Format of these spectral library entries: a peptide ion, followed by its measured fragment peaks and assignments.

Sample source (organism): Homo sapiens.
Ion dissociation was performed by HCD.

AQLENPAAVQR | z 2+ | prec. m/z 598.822
112.00 6
114.57 5
131.71 5
143.82 5
161.63 6
174.88 7
183.08 40 b2-NH3
195.96 6
199.18 8
200.10 54 b2
294.95 62
303.18 11 y2
313.19 15 b3
357.18 15 internal LEN
383.17 8
402.25 14 y3
641.37 100 y6
755.42 64 y7
884.46 47 y8
981.54 13
997.55 75 y9
Confidence in the match: 0.99

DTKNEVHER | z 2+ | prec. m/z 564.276
110.07 11 imm(H)
120.08 14
126.95 7
127.22 6
129.10 72
129.11 7
135.92 7
136.08 8
142.09 43
175.12 62 y1
187.11 16
190.60 8
213.99 11
230.15 11
247.11 58
258.60 13
284.01 20
290.14 20
304.16 13 y2
313.02 19
392.19 14 y6(2+)
421.19 12
429.30 11
441.22 28 y3
455.96 13
464.95 13
506.76 64 y8(2+)
506.83 14
507.27 17
540.29 27 y4
555.75 16 p-NH3(2+)
559.23 15
568.66 14
669.33 50 y5
678.32 24
678.84 15
702.33 12
706.36 19
751.87 24
783.37 100 y6
784.36 35
853.34 16
Confidence in the match: 0.99